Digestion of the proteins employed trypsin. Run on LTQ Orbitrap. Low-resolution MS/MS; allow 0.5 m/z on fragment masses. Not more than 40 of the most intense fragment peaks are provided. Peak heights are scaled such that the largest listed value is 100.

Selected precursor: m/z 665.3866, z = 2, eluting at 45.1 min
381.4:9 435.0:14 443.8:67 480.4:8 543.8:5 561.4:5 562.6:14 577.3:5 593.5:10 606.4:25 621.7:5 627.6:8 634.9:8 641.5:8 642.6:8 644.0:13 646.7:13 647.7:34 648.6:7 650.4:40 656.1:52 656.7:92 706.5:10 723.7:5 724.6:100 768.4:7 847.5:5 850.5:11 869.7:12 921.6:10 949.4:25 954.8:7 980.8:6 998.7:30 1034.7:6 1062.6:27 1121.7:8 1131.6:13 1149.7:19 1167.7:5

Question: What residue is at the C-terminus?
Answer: R = arginine.

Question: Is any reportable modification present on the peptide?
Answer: Yes - a heavy SILAC label on R6 and a heavy SILAC label on R12.

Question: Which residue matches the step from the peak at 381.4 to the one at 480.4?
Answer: Observed difference: 99.0. Matching residue: valine (V). Residue mass: 99.1.

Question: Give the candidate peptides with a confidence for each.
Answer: SGGIER[Label:13C(6)]PFVLSR[Label:13C(6)] (confidence 99%)

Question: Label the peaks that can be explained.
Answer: 381.4: y3, 435.0: y7-H2O++, 443.8: y7++, 480.4: y4, 593.5: y10++, 606.4: b6, 627.6: y5, 656.7: prec-H2O++, 706.5: y6-H2O, 724.6: y6, 850.5: b8, 921.6: a9, 949.4: b9, 998.7: y8-NH3, 1034.7: a10, 1062.6: b10, 1121.7: a11, 1131.6: b11-H2O, 1149.7: b11, 1167.7: y10-H2O

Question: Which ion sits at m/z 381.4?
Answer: The peak at m/z 381.4 is y3: the last 3 residues (LSR), charge 1+.

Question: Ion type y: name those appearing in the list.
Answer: y3, y4, y5, y6, y7 and y10.